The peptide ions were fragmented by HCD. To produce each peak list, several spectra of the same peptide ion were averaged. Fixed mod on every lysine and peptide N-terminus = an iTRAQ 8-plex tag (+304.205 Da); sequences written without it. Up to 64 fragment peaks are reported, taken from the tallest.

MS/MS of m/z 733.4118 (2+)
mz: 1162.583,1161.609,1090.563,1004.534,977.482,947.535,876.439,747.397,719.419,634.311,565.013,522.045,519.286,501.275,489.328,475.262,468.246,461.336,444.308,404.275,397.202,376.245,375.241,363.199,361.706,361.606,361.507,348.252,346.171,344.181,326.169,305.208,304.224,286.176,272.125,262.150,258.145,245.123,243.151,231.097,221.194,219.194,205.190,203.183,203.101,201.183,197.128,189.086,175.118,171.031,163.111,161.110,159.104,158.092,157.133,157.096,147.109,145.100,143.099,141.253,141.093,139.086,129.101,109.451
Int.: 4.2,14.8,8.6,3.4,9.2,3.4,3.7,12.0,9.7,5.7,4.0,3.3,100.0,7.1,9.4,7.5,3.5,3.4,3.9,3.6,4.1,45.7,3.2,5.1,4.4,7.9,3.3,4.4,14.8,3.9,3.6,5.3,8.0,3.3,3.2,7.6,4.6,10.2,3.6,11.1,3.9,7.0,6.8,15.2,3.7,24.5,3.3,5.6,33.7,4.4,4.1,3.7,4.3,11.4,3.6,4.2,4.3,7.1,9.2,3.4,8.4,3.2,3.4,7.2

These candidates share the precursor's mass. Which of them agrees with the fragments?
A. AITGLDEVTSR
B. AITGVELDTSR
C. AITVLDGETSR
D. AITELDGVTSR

Final answer: D, AITELDGVTSR. Matching b and y ions: 9 for A, 8 for B, 8 for C and 13 for D.

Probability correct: 0.99
Assigned peaks: 129.10 (internal GV-CO) | 157.10 (internal GV) | 158.09 (y1-NH3) | 175.12 (y1) | 189.09 (internal TS) | 203.10 (internal TE-CO) | 231.10 (internal TE) | 245.12 (y2-NH3) | 258.15 (internal GVT) | 262.15 (y2) | 272.13 (internal DGV) | 305.21 (intact tag) | 326.17 (internal ITE-H2O) | 344.18 (internal ITE) | 346.17 (y3-NH3) | 348.25 (a1) | 363.20 (y3) | 376.25 (b1) | 461.34 (a2) | 489.33 (b2) | 501.28 (y5-H2O) | 519.29 (y5) | 634.31 (y6) | 719.42 (b4) | 747.40 (y7) | 876.44 (y8) | 947.54 (b6) | 977.48 (y9) | 1090.56 (y10)